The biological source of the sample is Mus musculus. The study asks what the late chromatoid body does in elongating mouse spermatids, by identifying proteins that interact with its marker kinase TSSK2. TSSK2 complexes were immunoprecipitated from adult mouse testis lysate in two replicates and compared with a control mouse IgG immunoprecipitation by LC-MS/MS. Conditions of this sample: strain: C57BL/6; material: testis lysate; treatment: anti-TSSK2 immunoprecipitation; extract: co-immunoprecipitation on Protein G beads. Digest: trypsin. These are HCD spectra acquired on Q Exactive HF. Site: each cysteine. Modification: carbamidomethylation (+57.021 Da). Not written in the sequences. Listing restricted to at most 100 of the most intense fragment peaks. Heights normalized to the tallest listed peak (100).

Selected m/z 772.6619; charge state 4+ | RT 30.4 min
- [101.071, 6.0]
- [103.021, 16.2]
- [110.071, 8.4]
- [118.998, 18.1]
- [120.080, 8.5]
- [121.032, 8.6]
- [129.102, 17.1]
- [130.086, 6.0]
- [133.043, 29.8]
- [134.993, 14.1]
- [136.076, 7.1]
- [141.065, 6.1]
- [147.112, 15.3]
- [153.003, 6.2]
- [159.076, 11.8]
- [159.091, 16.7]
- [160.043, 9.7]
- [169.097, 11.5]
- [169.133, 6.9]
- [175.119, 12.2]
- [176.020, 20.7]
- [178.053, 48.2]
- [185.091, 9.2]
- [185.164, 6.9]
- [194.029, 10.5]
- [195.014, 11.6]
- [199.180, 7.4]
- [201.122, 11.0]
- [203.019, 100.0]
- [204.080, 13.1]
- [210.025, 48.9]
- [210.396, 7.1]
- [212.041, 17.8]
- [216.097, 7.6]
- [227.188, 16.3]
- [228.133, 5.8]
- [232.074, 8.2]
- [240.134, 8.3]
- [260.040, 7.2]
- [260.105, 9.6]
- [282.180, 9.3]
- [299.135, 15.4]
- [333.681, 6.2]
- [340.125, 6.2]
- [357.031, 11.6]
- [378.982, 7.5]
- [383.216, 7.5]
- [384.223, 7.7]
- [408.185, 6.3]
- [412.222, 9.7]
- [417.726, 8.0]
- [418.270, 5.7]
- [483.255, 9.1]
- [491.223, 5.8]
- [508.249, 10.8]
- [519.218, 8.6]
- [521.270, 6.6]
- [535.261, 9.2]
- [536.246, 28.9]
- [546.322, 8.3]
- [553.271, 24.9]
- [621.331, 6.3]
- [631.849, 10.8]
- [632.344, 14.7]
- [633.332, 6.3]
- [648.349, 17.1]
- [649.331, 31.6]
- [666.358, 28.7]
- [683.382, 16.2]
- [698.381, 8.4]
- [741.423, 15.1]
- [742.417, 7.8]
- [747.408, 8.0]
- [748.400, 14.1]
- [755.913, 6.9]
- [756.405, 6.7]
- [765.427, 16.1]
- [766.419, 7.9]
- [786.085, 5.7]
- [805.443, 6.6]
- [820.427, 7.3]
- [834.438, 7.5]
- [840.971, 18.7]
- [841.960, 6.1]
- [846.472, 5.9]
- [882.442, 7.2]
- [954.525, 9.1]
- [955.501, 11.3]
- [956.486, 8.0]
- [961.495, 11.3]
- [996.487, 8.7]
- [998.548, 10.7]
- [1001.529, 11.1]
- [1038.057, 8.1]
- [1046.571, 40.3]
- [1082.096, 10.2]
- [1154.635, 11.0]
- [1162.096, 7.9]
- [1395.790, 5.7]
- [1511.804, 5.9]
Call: QGNGPVLVCAPSNIAVDQLTEKIHQTGLK (99%)
Elemental formula: C133H223N39O43S
Monoisotopic mass: 3086.6183 Da
Mass error: +0.1 ppm
Explained intensity: 37%
Bonds covered: 15 of 28
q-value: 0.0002
Source protein: Regulator of nonsense transcripts 1 (Upf1, Q9EPU0)
Location: 518-546
Species: Mus musculus
Observed mass: 3086.618 Da
Residues whose order the peaks leave open: Q1-V6, P11-S12, N13-I14, Q18-L19, T20-I23, T26-L28
Assignments:
a1	101.071
Imm-H	110.071
y1-H2O	129.102
y1-NH3	130.086
Imm-C(cam)	133.043
y1	147.112
y4-NH3^2	201.122
int PSN	299.135
y6-NH3^2	333.681
b4-NH3	340.125
y4	418.270
int PSNIA	483.255
b6-H2O	535.261
b6-NH3	536.246
y5	546.322
b6	553.271
b7-H2O	648.349
b7-NH3	649.331
b7	666.358
y6	683.382
b8-H2O	747.408
b8-NH3	748.400
y13^2	755.913
b8	765.427
y14^2	805.443
y15^2	840.971
y17^2	954.525
b10	996.487
y19-NH3^2	1038.057
y19^2	1046.571
y20^2	1082.096
y10	1154.635
y21^2	1162.096
y12	1395.790